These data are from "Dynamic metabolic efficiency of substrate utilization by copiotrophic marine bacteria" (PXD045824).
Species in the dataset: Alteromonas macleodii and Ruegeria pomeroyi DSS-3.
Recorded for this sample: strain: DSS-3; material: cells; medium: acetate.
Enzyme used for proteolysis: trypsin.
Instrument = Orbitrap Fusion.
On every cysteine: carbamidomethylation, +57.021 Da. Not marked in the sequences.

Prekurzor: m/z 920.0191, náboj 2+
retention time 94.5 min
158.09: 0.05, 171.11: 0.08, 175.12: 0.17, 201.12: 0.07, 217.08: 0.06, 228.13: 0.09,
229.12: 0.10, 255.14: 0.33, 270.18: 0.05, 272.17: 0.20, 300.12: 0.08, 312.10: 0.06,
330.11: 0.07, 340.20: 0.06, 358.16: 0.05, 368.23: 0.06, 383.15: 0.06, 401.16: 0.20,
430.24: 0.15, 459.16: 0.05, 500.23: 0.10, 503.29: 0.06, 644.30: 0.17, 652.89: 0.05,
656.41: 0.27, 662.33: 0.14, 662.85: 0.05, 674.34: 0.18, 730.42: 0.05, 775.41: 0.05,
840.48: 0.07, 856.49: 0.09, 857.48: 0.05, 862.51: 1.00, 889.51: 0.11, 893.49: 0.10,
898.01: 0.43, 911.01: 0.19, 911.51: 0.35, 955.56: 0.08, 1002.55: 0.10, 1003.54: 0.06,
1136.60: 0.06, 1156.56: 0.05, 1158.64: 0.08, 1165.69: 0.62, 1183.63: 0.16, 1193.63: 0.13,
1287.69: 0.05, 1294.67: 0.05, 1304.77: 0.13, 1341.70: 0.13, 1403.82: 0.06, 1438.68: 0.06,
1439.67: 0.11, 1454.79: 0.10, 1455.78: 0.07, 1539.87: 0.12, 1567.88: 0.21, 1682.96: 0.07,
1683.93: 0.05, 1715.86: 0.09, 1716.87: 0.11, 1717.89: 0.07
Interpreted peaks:
* 175.12 = y1+
* 272.17 = y2+
* 656.41 = y6+
* 856.49 = y8+
* 955.56 = y9+
* 1165.69 = y11+
* 862.51 = y16++
* 217.08 = b2+
* 674.34 = b6+
* 1183.63 = b11+
* 1341.70 = b13+
* 1454.79 = b14+
* 1567.88 = b15+
* 158.09 = y1-NH3+
* 255.14 = y2-NH3+
* 368.23 = y3-NH3+
* 1304.77 = y12-NH3+
* 652.89 = y12-NH3++
* 1403.82 = y13-NH3+
* 300.12 = b3-H2O+
* 401.16 = b4-H2O+
* 500.23 = b5-H2O+
* 662.85 = b13-NH3++
* 1539.87 = a15+
* 911.01 = prec-H2O++
* 911.51 = prec-NH3++
* 171.11 = internal-VA
* 201.12 = internal-TV
Top hit: DTTTVRPIVAETGLLPR
Match confidence: secure
Runners-up: none in contention
Explained intensity: 62%
Bonds covered: 10 of 16
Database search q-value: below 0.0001
From protein: Polyribonucleotide nucleotidyltransferase (pnp, Q5LN23)
Position in protein: 323-339
Organism: Ruegeria pomeroyi
Measured neutral mass: 1838.024 Da